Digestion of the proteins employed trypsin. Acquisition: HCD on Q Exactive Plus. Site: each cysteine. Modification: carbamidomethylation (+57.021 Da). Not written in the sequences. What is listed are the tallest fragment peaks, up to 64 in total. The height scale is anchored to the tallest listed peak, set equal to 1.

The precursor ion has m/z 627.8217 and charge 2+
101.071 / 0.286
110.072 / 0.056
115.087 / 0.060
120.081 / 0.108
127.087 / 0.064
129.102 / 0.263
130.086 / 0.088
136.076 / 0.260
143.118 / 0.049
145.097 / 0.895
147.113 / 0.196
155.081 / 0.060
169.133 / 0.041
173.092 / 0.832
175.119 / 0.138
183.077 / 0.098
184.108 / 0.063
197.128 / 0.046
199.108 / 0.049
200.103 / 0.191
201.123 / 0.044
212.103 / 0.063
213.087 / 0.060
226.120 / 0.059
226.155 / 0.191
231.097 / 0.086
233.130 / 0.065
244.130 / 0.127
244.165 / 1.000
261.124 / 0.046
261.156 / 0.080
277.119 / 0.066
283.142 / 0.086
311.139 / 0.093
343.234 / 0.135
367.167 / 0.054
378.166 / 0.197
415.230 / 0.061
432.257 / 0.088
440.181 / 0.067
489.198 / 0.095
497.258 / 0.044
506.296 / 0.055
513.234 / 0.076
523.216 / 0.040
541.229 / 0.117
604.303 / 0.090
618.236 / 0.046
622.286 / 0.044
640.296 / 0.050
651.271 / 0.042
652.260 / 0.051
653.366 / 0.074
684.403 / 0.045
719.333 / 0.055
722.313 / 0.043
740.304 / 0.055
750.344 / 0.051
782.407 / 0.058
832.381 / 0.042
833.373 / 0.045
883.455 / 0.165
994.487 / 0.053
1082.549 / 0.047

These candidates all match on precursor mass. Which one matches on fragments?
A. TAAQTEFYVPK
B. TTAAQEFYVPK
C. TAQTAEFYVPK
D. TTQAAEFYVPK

Answer: A
Counting the matched b and y ions gives 10 for A, 6 for B, 8 for C and 6 for D.

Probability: 99%
Fragment matches:
147.113  y1+
244.165  y2+
343.234  y3+
506.296  y4+
653.366  y5+
782.407  y6+
883.455  y7+
1082.549  y9+
173.092  b2+
244.130  b3+
129.102  y1-H2O+
130.086  y1-NH3+
226.155  y2-H2O+
994.487  y8-NH3+
497.258  y8-H2O++
155.081  b2-H2O+
226.120  b3-H2O+
145.097  a2+
169.133  int. VP-CO
197.128  int. VP
200.103  int. AQ
213.087  int. TE-H2O
231.097  int. TE
277.119  int. EF
283.142  int. FY-CO
311.139  int. FY
378.166  int. TEF
440.181  int. EFY
541.229  int. TEFY
101.071  imm Q
120.081  imm F
136.076  imm Y